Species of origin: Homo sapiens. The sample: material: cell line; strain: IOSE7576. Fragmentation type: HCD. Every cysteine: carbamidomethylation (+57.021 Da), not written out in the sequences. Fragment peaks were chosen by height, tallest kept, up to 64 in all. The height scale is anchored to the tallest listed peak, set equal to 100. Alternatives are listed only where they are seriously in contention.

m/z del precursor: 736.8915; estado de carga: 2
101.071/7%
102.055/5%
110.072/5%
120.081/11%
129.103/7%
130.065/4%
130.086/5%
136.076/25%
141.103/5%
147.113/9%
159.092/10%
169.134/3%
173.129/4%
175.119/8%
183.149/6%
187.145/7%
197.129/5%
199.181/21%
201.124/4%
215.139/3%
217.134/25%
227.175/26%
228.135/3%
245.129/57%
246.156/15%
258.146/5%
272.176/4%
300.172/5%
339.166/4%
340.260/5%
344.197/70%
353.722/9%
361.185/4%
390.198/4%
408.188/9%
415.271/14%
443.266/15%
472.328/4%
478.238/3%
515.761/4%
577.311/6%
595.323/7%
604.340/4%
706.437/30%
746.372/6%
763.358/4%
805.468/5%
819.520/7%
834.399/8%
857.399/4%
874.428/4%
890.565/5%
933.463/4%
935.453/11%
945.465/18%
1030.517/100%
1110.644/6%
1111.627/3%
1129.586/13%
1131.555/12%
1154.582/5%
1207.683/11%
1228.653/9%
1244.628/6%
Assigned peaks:
175.119 y1
246.156 y2
361.185 y3
763.358 y7
834.399 y8
933.463 y9
1030.517 y10
515.761 y10^2
1129.586 y11
1228.653 y12
245.129 b2
344.197 b3
443.266 b4
217.134 a2
415.271 a4
169.134 internal VP-28
173.129 internal SL-28
197.129 internal VP
201.124 internal SL
258.146 internal VAS
120.081 imm F
Candidate: PFVVPVASLSDDAR
How sure: 0.99
Modifications: none; Chemical formula: C66H105N17O21; Bonds covered: 9 of 13; Organism: Homo sapiens; Neutral mass: 1471.768 Da; Order not shown by the fragments: P1-F2, S8-D11